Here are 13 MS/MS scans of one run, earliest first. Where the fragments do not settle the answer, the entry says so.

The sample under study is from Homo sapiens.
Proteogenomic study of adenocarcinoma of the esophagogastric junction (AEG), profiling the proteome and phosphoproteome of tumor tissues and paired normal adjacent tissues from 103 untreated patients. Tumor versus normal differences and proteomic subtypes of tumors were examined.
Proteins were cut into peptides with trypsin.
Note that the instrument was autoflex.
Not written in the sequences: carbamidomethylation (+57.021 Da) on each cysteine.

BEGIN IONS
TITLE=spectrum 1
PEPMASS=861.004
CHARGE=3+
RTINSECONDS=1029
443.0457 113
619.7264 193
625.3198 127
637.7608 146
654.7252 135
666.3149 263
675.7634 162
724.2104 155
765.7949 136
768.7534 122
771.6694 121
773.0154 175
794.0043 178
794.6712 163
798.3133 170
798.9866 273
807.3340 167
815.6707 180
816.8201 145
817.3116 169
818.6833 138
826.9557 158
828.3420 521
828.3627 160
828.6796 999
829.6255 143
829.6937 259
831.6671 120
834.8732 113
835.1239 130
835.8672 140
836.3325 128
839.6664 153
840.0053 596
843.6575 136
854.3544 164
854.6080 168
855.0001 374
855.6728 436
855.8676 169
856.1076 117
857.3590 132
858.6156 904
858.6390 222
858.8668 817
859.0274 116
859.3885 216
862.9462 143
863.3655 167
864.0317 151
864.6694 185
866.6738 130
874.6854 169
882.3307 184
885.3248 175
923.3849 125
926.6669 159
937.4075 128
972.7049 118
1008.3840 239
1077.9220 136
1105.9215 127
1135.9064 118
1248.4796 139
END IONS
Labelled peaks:
b16²⁺: 885.3248
b16-H3PO4²⁺: 836.3325
precursor-H3PO4³⁺: 828.3420
precursor-H2O³⁺: 855.0001
precursor-H3PO4³⁺ isotope: 828.6796
Candidates:
* M(+15.99)GPSGGEGMEPERRDS(+79.97)QDGSSYR | very weak, 15%
* MGPSGGEGM(+15.99)EPERRDSQDGS(+79.97)SYR | very weak, 15%
* MGPSGGEGM(+15.99)EPERRDS(+79.97)QDGSSYR | very weak, 10%
* MGPS(+79.97)GGEGM(+15.99)EPERRDSQDGSSYR | very weak, 10%
Too few site-determining ions to place the modification firmly.
Precursor neutral mass: 2579.990 Da

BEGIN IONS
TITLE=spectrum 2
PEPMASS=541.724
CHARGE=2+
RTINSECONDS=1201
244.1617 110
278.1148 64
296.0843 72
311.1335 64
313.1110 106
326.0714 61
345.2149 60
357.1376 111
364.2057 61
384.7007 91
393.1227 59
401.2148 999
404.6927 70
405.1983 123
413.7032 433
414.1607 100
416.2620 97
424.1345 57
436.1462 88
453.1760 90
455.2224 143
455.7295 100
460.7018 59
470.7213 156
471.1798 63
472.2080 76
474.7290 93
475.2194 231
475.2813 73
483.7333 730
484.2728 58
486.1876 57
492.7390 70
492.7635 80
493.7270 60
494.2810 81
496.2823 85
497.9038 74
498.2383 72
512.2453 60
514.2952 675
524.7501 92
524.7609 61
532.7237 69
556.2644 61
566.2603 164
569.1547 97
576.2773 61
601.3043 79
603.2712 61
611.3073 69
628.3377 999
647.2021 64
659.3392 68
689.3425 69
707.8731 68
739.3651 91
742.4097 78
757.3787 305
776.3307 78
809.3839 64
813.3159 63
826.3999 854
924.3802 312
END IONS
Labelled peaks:
y3: 401.2148
y4: 514.2952
y5: 628.3377
y6: 757.3787
y7: 924.3802
b3: 326.0714
b5: 569.1547
y4-H2O: 496.2823
y5-NH3: 611.3073
y6-H2O: 739.3651
y7-H3PO4: 826.3999
y7-H3PO4²⁺: 413.7032
b4-H3PO4: 357.1376
b5-H3PO4: 471.1798
precursor-H3PO4²⁺: 492.7390
precursor-H2O²⁺: 532.7237
Candidates:
* GTS(+79.97)ENLPER | very strong, 99%
Modifications: phosphorylation on S3 | Calculated monoisotopic mass: 1081.4441 Da | Bonds covered: 5 of 8 | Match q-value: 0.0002 | Precursor neutral mass: 1081.433 Da

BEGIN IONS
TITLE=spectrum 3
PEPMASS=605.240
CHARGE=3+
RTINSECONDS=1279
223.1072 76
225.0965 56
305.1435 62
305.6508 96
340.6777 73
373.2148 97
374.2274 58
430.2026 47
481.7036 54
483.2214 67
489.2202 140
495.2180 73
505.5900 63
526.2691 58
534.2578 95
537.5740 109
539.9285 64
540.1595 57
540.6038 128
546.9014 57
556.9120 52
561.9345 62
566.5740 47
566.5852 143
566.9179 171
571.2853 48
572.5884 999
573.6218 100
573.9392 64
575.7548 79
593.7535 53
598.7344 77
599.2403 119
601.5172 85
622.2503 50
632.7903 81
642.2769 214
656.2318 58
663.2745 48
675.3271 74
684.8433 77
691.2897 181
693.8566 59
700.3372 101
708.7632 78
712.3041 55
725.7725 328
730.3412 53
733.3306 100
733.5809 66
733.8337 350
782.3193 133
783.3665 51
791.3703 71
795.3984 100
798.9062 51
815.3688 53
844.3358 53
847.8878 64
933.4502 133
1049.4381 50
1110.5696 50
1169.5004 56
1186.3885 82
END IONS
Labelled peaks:
y3: 373.2148
y5: 691.2897
y8²⁺: 481.7036
y9: 1049.4381
y10²⁺: 593.7535
y11²⁺: 642.2769
y12²⁺: 725.7725
y13²⁺: 782.3193
y6-H3PO4²⁺: 340.6777
y13-H3PO4²⁺: 733.3306
a2: 223.1072
precursor-H3PO4³⁺: 572.5884
precursor-H2O³⁺: 599.2403
Candidates:
* SYIS(+79.97)PHSSPSHT(+79.97)PTR | moderate, 75%
* SYIS(+79.97)PHSS(+79.97)PSHTPTR | very weak, 15%
Too few site-determining ions to place the modification firmly.
Precursor neutral mass: 1812.698 Da

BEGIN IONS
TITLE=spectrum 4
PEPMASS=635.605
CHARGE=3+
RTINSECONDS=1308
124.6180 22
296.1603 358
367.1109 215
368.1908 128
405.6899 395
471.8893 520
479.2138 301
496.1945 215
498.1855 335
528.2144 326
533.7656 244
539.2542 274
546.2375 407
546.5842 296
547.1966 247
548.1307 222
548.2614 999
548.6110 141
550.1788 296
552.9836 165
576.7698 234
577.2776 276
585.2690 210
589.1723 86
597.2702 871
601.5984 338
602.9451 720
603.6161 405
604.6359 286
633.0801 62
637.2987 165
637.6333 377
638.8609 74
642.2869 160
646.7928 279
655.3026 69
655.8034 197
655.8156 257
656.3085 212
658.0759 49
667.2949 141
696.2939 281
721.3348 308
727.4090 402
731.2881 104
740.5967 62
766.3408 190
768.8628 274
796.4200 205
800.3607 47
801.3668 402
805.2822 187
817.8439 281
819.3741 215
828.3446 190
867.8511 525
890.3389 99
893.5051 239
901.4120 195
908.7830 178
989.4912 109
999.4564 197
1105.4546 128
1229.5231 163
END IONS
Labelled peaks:
y5: 585.2690
y6: 642.2869
y8: 800.3607
y9: 901.4120
y11²⁺: 548.2614
y12²⁺: 576.7698
y14²⁺: 655.8034
y17²⁺: 867.8511
b11: 1105.4546
y7-NH3: 696.2939
y11-H2O²⁺: 539.2542
y14-H2O²⁺: 646.7928
b4-H3PO4: 368.1908
b7-H3PO4: 655.3026
precursor-H3PO4³⁺: 602.9451
int(PPT): 296.1603
y14²⁺ isotope: 656.3085
Candidates:
* GLS(+79.97)QEGTGPPTSAGEGHSR | strong, 90%
* GLSQEGT(+79.97)GPPTSAGEGHSR | very weak, 5%
Too few site-determining ions to place the modification firmly.
Modifications: phosphorylation on S3 | Calculated monoisotopic mass: 1903.8061 Da | Bonds covered: 8 of 18 | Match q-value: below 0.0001 | Precursor neutral mass: 1903.793 Da

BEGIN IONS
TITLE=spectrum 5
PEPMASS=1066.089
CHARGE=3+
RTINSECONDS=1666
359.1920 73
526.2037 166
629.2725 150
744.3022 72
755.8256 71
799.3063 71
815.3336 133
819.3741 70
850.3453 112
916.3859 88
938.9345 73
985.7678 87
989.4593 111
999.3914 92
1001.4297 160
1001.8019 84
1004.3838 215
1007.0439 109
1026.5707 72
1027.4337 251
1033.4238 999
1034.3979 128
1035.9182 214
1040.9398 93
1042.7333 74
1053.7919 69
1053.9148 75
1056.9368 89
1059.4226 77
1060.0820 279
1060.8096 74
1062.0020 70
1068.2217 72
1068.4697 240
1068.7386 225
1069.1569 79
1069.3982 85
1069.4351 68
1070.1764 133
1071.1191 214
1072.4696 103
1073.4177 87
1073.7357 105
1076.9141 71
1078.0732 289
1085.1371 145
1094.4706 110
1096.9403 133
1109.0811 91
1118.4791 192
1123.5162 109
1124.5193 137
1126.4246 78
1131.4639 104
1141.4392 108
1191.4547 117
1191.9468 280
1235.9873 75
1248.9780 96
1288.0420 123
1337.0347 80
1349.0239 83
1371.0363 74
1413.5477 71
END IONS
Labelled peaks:
y4: 526.2037
y8: 1004.3838
y12²⁺: 744.3022
y18²⁺: 1076.9141
y21²⁺: 1191.4547
y22²⁺: 1248.9780
y24²⁺: 1349.0239
y25²⁺: 1413.5477
y27³⁺: 999.3914
b6: 629.2725
b8: 815.3336
b9: 916.3859
b12: 1131.4639
b21²⁺: 1096.9403
precursor-H3PO4³⁺: 1033.4238
precursor-H2O³⁺: 1060.0820
y21²⁺ isotope: 1191.9468
Candidates:
* AEGLEEADTGASGCHSHPEEQPTS(+79.97)IS(+79.97)PSR | weak, 40%
* AEGLEEADTGASGCHSHPEEQPT(+79.97)SIS(+79.97)PSR | very weak, 15%
* AEGLEEADTGASGCHSHPEEQPTSIS(+79.97)PS(+79.97)R | very weak, 15%
* AEGLEEADTGASGCHSHPEEQPTS(+79.97)ISPS(+79.97)R | very weak, 15%
Too few site-determining ions to place the modification firmly.
Precursor neutral mass: 3195.245 Da

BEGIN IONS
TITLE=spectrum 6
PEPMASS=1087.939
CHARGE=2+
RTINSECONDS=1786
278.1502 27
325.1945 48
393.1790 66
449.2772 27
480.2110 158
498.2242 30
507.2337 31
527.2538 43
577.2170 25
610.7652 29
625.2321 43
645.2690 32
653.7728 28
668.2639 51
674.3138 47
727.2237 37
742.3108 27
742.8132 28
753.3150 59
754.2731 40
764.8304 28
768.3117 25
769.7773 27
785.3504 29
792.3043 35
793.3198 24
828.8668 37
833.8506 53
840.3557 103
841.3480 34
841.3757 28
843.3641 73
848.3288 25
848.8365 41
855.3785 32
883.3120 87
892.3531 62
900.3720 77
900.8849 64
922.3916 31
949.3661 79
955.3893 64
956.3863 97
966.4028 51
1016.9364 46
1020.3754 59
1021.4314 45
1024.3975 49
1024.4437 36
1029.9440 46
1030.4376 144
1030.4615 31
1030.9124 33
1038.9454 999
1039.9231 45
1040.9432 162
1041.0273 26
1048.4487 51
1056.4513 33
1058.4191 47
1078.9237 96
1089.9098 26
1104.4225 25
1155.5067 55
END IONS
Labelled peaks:
y2: 278.1502
y3: 393.1790
y4: 480.2110
y6: 753.3150
y7: 840.3557
y8: 955.3893
y10: 1155.5067
b5: 625.2321
b6: 754.2731
b7: 883.3120
b8: 1020.3754
b11²⁺: 668.2639
b14²⁺: 848.3288
b16²⁺: 949.3661
b3-H3PO4: 325.1945
b5-H3PO4: 527.2538
b7-H3PO4: 785.3504
b8-H3PO4: 922.3916
b13-H3PO4²⁺: 742.8132
b16-H3PO4²⁺: 900.3720
precursor-H3PO4²⁺: 1038.9454
precursor-H2O²⁺: 1078.9237
b14²⁺ isotope: 848.8365
Candidates:
* RVS(+79.97)SDEEHTVDSCISDMK | moderate, 75%
* RVSS(+79.97)DEEHTVDSCISDMK | very weak, 25%
Too few site-determining ions to place the modification firmly.
Precursor neutral mass: 2173.863 Da

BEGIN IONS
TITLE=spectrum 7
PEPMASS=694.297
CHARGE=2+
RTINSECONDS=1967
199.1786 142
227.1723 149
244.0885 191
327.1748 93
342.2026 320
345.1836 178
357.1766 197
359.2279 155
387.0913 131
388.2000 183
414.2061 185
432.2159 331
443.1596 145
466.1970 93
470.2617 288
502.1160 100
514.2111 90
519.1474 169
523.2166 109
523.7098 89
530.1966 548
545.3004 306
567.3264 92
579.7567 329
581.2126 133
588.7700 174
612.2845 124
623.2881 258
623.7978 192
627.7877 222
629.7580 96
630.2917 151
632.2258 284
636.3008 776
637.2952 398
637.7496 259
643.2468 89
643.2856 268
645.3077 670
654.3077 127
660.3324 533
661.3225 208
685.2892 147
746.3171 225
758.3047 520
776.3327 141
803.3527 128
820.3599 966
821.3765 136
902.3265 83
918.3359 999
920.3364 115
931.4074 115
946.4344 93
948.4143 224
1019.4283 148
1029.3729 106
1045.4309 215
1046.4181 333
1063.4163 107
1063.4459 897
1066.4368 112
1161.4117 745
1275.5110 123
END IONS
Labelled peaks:
y3: 443.1596
y4: 530.1966
y5: 643.2856
y6: 758.3047
y7: 918.3359
y8: 1046.4181
y8²⁺: 523.7098
y9: 1161.4117
y9²⁺: 581.2126
y10²⁺: 637.7496
b2: 227.1723
b3: 342.2026
b4: 470.2617
b5: 630.2917
y3-H3PO4: 345.1836
y4-H3PO4: 432.2159
y5-H3PO4: 545.3004
y6-H3PO4: 660.3324
y7-H3PO4: 820.3599
y8-H3PO4: 948.4143
y8-NH3: 1029.3729
y9-H3PO4: 1063.4459
y10-H3PO4²⁺: 588.7700
b5-H2O: 612.2845
a2: 199.1786
precursor-H3PO4²⁺: 645.3077
precursor-H2O²⁺: 685.2892
int(LDQ): 357.1766
int(DQCD): 519.1474
Candidates:
* LLDQCDLSTS(+79.97)R | moderate, 80%
* LLDQCDLST(+79.97)SR | very weak, 15%
Too few site-determining ions to place the modification firmly.
Precursor neutral mass: 1386.579 Da

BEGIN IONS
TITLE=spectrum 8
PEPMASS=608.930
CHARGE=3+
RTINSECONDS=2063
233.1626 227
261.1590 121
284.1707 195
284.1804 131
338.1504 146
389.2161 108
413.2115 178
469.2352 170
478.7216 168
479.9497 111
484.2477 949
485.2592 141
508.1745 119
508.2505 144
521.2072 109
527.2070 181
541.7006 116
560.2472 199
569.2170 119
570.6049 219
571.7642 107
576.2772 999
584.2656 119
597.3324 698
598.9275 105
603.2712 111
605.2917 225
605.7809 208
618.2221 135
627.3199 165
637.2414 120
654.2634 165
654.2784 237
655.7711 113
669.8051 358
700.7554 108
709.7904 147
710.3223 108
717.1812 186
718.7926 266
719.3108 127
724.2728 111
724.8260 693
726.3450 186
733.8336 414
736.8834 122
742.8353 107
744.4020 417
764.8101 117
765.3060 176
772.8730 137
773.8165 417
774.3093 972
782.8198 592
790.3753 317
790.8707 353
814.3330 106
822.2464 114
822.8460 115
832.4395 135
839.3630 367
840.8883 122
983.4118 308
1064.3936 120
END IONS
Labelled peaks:
y2: 284.1707
y3: 413.2115
y4: 484.2477
y5: 597.3324
y6: 744.4020
y11²⁺: 654.2784
y12²⁺: 718.7926
y13²⁺: 782.8198
y14²⁺: 839.3630
b2: 261.1590
b3: 389.2161
y12-H3PO4²⁺: 669.8051
y12-H2O²⁺: 709.7904
y13-H3PO4²⁺: 733.8336
y13-H2O²⁺: 773.8165
y13-NH3²⁺: 774.3093
y14-H3PO4²⁺: 790.3753
b9-H3PO4: 983.4118
a2: 233.1626
precursor-H3PO4³⁺: 576.2772
int(LQEH): 508.2505
y14-H3PO4²⁺ isotope: 790.8707
Candidates:
* FLQEHGS(+79.97)DSFLAEHK | moderate, 70%
* FLQEHGSDS(+79.97)FLAEHK | very weak, 30%
Too few site-determining ions to place the modification firmly.
Precursor neutral mass: 1823.768 Da

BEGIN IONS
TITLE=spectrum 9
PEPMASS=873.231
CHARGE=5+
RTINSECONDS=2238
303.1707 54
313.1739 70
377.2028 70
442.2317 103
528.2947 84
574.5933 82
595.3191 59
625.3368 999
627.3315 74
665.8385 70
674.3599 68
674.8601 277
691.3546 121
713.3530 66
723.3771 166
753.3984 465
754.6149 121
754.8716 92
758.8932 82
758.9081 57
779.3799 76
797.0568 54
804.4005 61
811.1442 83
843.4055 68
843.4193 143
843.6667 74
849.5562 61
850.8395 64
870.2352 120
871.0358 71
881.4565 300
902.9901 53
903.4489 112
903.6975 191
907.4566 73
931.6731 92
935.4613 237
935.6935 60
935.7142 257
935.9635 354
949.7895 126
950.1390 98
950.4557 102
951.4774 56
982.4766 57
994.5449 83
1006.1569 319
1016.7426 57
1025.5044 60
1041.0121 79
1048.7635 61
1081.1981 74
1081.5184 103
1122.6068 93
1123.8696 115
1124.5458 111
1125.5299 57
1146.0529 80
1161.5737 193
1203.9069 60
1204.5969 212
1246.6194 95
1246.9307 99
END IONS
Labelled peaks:
y4: 528.2947
y5: 625.3368
y5²⁺: 313.1739
y6: 753.3984
y6²⁺: 377.2028
y7: 881.4565
y8: 994.5449
y9: 1122.6068
y11²⁺: 674.3599
b19²⁺: 1146.0529
b24³⁺: 949.7895
b31³⁺: 1203.9069
b32³⁺: 1246.6194
y11-NH3²⁺: 665.8385
y21-NH3²⁺: 1204.5969
int(PQQLQ): 595.3191
int(PQQLQQ): 723.3771
Candidates:
* KLS(+79.97)DHPPTLPLQQHQHQPQPPQYAPAPQQLQQPPQQR | weak, 50%
* KLSDHPPTLPLQQHQHQPQPPQY(+79.97)APAPQQLQQPPQQR | very weak, 20%
* KLSDHPPT(+79.97)LPLQQHQHQPQPPQYAPAPQQLQQPPQQR | very weak, 20%
Too few site-determining ions to place the modification firmly.
Precursor neutral mass: 4361.119 Da

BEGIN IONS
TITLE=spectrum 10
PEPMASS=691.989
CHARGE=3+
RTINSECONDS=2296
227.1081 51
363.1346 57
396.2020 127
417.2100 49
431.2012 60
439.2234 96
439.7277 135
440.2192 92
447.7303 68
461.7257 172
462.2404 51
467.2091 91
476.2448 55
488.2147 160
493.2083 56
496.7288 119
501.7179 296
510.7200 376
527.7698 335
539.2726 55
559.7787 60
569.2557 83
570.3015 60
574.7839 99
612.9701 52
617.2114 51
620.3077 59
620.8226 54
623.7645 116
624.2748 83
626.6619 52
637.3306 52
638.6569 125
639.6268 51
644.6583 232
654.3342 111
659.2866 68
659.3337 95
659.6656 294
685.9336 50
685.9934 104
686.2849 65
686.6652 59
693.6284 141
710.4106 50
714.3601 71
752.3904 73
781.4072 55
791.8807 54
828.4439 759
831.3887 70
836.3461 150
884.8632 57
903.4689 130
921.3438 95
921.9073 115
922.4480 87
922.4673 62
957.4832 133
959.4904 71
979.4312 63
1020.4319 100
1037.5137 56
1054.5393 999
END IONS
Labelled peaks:
y7: 828.4439
y8: 957.4832
y9: 1054.5393
y9²⁺: 527.7698
y16²⁺: 903.4689
b7: 836.3461
b8²⁺: 467.2091
b9: 1020.4319
b9²⁺: 510.7200
b11²⁺: 623.7645
y6-NH3: 714.3601
y9-NH3: 1037.5137
b9-H3PO4: 922.4673
b9-H3PO4²⁺: 461.7257
b9-H2O²⁺: 501.7179
b11-H3PO4²⁺: 574.7839
precursor-H3PO4³⁺: 659.3337
precursor-H2O³⁺: 685.9934
int(PQLDD): 569.2557
Candidates:
* TS(+79.97)PLKDNPSPEPQLDDIK | moderate, 80%
* T(+79.97)SPLKDNPSPEPQLDDIK | very weak, 10%
Too few site-determining ions to place the modification firmly.
Precursor neutral mass: 2072.945 Da

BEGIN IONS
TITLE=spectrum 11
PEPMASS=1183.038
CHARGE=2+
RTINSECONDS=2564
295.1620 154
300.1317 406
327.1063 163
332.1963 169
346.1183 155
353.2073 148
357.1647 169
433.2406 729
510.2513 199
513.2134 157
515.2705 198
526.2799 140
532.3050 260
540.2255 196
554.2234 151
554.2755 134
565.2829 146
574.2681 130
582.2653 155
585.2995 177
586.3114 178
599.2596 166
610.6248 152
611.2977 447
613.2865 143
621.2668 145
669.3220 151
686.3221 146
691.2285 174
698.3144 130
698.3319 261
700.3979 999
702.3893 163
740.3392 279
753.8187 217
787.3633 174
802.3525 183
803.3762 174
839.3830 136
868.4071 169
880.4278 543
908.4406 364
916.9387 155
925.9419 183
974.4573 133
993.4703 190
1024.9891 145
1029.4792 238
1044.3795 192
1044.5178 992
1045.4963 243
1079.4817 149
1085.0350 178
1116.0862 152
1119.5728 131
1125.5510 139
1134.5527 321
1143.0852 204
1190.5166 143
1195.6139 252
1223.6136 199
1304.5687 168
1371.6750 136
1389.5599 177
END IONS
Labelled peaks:
y3: 332.1963
y4: 433.2406
y5: 532.3050
y7: 700.3979
y10: 1044.5178
b5: 554.2755
b6: 611.2977
b7: 698.3319
y6-NH3: 586.3114
b9-H3PO4: 880.4278
b12-H3PO4: 1223.6136
b17-H3PO4²⁺: 868.4071
a5: 526.2799
int(PSCPA): 513.2134
Candidates:
* VSMVHGSS(+79.97)LETLPSCPAVTGQK | weak, 45%
* VSMVHGSSLET(+79.97)LPSCPAVTGQK | weak, 40%
* VSMVHGS(+79.97)SLETLPSCPAVTGQK | very weak, 5%
Too few site-determining ions to place the modification firmly.
Precursor neutral mass: 2364.061 Da

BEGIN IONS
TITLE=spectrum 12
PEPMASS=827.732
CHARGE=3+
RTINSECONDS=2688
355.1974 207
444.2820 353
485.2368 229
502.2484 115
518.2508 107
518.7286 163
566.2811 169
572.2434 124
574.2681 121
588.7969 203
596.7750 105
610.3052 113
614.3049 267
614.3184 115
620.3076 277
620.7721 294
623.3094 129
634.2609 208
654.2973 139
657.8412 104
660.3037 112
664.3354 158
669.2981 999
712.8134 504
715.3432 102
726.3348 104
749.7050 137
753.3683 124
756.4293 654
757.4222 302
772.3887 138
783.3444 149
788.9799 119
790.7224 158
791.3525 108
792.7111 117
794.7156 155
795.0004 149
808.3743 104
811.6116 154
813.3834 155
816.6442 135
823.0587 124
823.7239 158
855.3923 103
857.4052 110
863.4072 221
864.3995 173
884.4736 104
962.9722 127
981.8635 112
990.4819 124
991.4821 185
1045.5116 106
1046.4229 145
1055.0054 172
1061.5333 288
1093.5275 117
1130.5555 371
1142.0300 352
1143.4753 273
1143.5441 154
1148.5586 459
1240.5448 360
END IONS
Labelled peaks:
y4: 444.2820
y7: 756.4293
y8: 884.4736
y18²⁺: 990.4819
y19²⁺: 1055.0054
y21²⁺: 1142.0300
y22³⁺: 794.7156
b5: 502.2484
b8: 772.3887
b16²⁺: 863.4072
b4-H2O: 355.1974
Candidates:
* VVSSEGGRPSVDLS(+79.97)FQPSQPLSK | weak, 55%
* VVSSEGGRPS(+79.97)VDLSFQPSQPLSK | very weak, 35%
Too few site-determining ions to place the modification firmly.
Precursor neutral mass: 2480.174 Da

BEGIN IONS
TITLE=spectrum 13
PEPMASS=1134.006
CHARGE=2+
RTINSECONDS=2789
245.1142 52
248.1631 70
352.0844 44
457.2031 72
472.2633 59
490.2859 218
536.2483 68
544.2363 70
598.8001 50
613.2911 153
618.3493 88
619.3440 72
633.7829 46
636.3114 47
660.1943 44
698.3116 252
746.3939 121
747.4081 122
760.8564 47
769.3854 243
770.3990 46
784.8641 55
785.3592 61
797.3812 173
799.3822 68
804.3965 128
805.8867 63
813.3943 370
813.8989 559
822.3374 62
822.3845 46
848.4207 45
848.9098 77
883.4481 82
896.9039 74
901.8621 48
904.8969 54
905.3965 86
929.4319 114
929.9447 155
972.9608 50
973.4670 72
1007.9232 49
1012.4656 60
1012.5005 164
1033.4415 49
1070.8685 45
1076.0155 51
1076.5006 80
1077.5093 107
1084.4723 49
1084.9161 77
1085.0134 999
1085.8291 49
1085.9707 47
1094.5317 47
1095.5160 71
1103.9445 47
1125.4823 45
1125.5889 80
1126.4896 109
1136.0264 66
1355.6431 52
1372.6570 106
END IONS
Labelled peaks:
y2: 248.1631
y4: 490.2859
y5: 618.3493
y6: 746.3939
y7: 883.4481
y8: 1012.5005
y9: 1125.5889
y11: 1372.6570
y14²⁺: 813.3943
y15²⁺: 896.9039
y11-NH3: 1355.6431
y14-H2O²⁺: 804.3965
y16-H3PO4²⁺: 929.4319
y17-H3PO4²⁺: 972.9608
b4-H2O: 457.2031
b5-H3PO4: 544.2363
b7-H3PO4: 698.3116
b8-H3PO4: 797.3812
b16-H3PO4²⁺: 904.8969
precursor-H3PO4²⁺: 1085.0134
precursor-NH3²⁺: 1125.4823
y14²⁺ isotope: 813.8989
b16-H3PO4²⁺ isotope: 905.3965
y17-H3PO4²⁺ isotope: 973.4670
Candidates:
* (-17.03)-QISYS(+79.97)PGVCSIEHQQEITK | strong, 95%
Modifications: cyclisation to pyroglutamate on the N-terminus and phosphorylation on S5 | Calculated monoisotopic mass: 2265.9977 Da | Bonds covered: 10 of 18 | Precursor neutral mass: 2265.997 Da